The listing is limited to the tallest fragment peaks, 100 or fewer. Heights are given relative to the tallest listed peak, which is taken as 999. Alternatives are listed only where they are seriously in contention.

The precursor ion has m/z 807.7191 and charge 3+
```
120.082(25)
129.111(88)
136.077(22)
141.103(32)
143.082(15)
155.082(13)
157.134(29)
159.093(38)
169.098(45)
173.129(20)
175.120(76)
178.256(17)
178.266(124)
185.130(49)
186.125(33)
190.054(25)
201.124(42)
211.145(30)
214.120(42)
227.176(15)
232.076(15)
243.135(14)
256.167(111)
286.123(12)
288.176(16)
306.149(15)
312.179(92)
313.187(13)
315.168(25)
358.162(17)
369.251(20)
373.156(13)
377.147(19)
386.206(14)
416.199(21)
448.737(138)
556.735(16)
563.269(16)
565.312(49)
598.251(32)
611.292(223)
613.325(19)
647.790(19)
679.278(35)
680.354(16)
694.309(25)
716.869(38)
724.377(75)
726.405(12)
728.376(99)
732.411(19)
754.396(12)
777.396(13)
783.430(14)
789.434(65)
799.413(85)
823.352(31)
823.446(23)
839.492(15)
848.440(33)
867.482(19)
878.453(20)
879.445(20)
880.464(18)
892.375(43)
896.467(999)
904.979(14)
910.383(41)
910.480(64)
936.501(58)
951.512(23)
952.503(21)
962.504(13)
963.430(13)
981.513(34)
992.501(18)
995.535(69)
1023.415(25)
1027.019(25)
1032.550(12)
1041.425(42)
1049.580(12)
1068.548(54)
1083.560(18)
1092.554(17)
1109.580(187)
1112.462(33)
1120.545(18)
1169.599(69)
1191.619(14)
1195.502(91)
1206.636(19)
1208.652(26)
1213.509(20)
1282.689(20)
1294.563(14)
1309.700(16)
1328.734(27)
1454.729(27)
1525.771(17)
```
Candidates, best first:
  LAAC(+57.02)FMESMATVNVPAYGYGIR (very strong)
Modifications: carbamidomethylation on C4
Theoretical neutral mass: 2420.1327 Da
Precursor mass error: +1.1 ppm
Backbone bonds with an ion: 17 of 21
Species: Rhizobium etli
Observed mass: 2420.135 Da
Ion assignments: [(896.467, "y8"), (1109.580, "y10"), (448.737, "y8²⁺"), (256.167, "b3"), (728.376, "y6"), (1195.502, "b11-H2O"), (799.413, "y7"), (175.120, "y1"), (995.535, "y9"), (565.312, "y5"), (185.130, "b2"), (169.098, "int(PA)"), (892.375, "b8-H2O"), (1041.425, "b9"), (201.124, "int(TV)"), (214.120, "int(VN)"), (910.383, "b8"), (1112.462, "b10"), (186.125, "int(VN-CO)"), (141.103, "int(PA-CO)"), (823.352, "b7"), (157.134, "a2"), (1208.652, "y11"), (315.168, "int(TVN)"), (1023.415, "b9-H2O"), (694.309, "b6"), (120.082, "F immonium"), (136.077, "Y immonium"), (416.199, "b4"), (173.129, "int(TV-CO)"), (879.445, "y8-NH3"), (1213.509, "b11"), (1092.554, "y10-NH3"), (1309.700, "y12"), (563.269, "b5"), (232.076, "int(AC(+57.02))"), (1294.563, "b12-H2O"), (386.206, "int(ATVN)"), (1191.619, "y11-NH3"), (313.187, "int(VNV)")]
Further peaks fit a co-eluting peptide: AALLEDLGLAGDITSASVIPSDHR, charge 3, m/z 807.76; its peaks: b2 143.082, y2 312.179, b4 369.251, y5 611.292, b6 613.325, y6 724.377, b7 726.405, b8 783.430, y7 823.446, y8 910.480, y9 981.513, y10 1068.548, y11 1169.599, y12 1282.689, y14 1454.729, y15 1525.771

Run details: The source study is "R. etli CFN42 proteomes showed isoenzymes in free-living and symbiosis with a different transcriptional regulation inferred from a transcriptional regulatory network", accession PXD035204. Sample organism: Rhizobium etli CFN 42. The proteins underwent trypsin digestion. Peptides were fragmented with HCD and the spectra were recorded on LTQ.